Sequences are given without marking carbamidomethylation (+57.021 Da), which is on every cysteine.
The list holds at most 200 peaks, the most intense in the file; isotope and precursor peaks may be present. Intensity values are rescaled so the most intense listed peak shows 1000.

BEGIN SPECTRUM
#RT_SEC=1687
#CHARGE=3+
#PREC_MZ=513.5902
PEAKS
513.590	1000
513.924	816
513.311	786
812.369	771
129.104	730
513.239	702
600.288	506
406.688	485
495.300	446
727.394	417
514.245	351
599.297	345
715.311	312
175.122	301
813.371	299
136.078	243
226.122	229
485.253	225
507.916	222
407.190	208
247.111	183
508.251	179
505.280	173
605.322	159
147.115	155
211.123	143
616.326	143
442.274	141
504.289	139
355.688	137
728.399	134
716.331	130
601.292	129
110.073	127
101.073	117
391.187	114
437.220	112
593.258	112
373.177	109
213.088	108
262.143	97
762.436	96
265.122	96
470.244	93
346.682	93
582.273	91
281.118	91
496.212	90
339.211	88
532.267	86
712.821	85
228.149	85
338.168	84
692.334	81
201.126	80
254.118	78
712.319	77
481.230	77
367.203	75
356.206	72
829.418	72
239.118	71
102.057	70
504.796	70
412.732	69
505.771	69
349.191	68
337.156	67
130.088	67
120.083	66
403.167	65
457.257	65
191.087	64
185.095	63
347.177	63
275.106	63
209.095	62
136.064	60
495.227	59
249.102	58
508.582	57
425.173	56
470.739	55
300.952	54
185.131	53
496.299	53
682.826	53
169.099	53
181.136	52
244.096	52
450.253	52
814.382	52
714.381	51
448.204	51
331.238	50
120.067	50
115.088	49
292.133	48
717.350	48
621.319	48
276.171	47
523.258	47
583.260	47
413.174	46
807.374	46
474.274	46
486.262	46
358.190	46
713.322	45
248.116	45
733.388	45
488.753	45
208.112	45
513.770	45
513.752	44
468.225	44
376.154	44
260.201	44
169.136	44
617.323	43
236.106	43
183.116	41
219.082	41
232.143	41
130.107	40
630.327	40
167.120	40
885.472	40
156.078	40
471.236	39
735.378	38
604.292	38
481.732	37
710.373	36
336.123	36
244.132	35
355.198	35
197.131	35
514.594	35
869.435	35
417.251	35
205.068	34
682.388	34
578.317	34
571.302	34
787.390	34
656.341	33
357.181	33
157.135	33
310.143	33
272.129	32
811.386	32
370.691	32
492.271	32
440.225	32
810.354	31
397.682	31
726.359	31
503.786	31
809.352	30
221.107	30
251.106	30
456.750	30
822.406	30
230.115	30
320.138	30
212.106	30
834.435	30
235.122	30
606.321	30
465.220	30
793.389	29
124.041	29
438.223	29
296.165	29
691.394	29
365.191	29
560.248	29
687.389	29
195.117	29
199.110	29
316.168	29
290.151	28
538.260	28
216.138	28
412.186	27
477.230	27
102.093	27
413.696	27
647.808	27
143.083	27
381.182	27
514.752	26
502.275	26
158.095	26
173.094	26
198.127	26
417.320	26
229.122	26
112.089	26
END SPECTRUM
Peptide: ARQENKPDYFDR (confidence 0.99)
Formula: C66H99N21O22
Calculated monoisotopic mass: 1537.7274 Da
Precursor error: +13.9 ppm
Share of listed intensity explained: 44%
Backbone bonds with an ion: 10 of 11
Protein match: Bifunctional protein GlmU (glmU, A0AAW9JRB1)
Position in protein: 441-452
Neutral mass: 1537.749 Da
Residues the ladder does not order: A1-R2
Interpreted peaks: 513.590 [p^3] | 513.924 [p^3+i] | 812.369 [y6] | 600.288 [y4] | 406.688 [y6^2] | 727.394 [b6] | 599.297 [b5] | 715.311 [y5] | 175.122 [y1] | 813.371 [y6+i] | 136.078 [immonium Y] | 485.253 [b4] | 507.916 [p-NH3^3] | 407.190 [y6^2+i] | 508.251 [p-NH3^3+i] | 211.123 [b2-NH3] | 355.688 [b6-NH3^2] | 728.399 [b6+i] | 601.292 [y4+i] | 101.073 [immonium Q] | 437.220 [y3] | 213.088 [internal-PD] | 470.244 [b8^2] | 582.273 [b5-NH3] | 228.149 [b2] | 356.206 [b3] | 102.057 [immonium E] | 412.732 [b7^2] | 120.083 [immonium F] | 457.257 [a4] | 185.095 [internal-PD-CO] | 508.582 [p-NH3^3+2i] | 470.739 [y7^2] | 682.826 [b11^2] | 244.096 [internal-EN] | 292.133 [y4-NH3^2] | 583.260 [y4-NH3] | 468.225 [b4-NH3] | 376.154 [internal-PDY] | 471.236 [y7^2+i] | 710.373 [b6-NH3] | 355.198 [b6-H2O^2] | 571.302 [a5] | 397.682 [y6-H2O^2] | 438.223 [y3+i] | 290.151 [y2] | 158.095 [y1-NH3] | 112.089 [immonium R-NH3]
Looks chimeric with: QHALQQFR (2+, m/z 514.28): 450.253 [b4] | 578.317 [b5] | 691.394 [y5] | 762.436 [y6]

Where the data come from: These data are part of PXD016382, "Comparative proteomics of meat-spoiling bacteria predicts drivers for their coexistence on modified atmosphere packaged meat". Experimental condition: material: bacterial cells; medium: meat simulation medium; time: exponential growth phase. enzyme=trypsin. Tandem mass spectra were obtained on Q Exactive HF-X by means of HCD fragmentation.